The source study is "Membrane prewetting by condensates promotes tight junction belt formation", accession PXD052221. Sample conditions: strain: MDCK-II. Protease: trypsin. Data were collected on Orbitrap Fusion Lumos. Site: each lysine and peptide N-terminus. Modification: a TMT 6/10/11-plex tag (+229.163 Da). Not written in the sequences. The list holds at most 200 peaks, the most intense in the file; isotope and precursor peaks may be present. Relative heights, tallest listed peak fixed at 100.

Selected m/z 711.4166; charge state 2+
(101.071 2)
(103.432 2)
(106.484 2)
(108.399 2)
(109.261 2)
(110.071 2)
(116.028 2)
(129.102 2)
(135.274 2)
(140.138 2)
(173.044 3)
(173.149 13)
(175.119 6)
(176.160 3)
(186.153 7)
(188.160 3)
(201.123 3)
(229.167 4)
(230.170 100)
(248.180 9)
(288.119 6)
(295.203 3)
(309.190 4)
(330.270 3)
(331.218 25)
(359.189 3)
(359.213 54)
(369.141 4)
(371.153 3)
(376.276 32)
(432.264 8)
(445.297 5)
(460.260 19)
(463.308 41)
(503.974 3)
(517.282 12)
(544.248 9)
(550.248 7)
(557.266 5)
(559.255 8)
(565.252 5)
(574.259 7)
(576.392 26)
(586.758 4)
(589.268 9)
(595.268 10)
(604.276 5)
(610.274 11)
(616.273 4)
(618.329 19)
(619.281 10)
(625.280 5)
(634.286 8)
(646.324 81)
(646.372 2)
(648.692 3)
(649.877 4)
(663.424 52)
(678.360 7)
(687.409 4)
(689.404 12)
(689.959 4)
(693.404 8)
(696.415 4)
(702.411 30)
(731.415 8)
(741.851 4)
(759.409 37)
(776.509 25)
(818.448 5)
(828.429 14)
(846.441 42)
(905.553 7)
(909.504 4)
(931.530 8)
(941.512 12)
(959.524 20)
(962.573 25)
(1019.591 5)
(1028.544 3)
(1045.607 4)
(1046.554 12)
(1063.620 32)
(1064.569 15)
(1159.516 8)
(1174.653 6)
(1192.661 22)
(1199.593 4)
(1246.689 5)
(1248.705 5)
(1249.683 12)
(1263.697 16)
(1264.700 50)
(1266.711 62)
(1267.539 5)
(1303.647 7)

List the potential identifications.
  ETGEISLSK, 99%

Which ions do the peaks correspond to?
230.170 -> whole tag | 646.324 -> b4 | 359.213 -> b1 | 663.424 -> y4 | 846.441 -> b6 | 463.308 -> y2 | 759.409 -> b5 | 1063.620 -> y8 | 376.276 -> y1 | 702.411 -> prec-H2O++ | 576.392 -> y3 | 776.509 -> y5 | 962.573 -> y7 | 331.218 -> a1 | 959.524 -> b7 | 460.260 -> b2 | 618.329 -> a4 | 828.429 -> b6-H2O | 1046.554 -> b8 | 517.282 -> b3 | 941.512 -> b7-H2O | 931.530 -> a7 | 731.415 -> a5 | 432.264 -> a2 | 905.553 -> y6 | 288.119 -> int TGE | 445.297 -> y2-H2O | 818.448 -> a6 | 1045.607 -> y8-H2O | 201.123 -> int IS | 1028.544 -> b8-H2O

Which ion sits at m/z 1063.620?
m/z 1063.620 is assigned as y8, that is, the last 8 residues (TGEISLSK), charge 1+.

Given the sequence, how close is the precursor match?
The computed m/z is 711.4162; the error is therefore +0.5 ppm.

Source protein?
Sterile alpha motif domain-containing protein 9-like (SAMD9L, A0A8P0PP48), residues 1288 to 1296 (not unique: other genes encoding it, 1).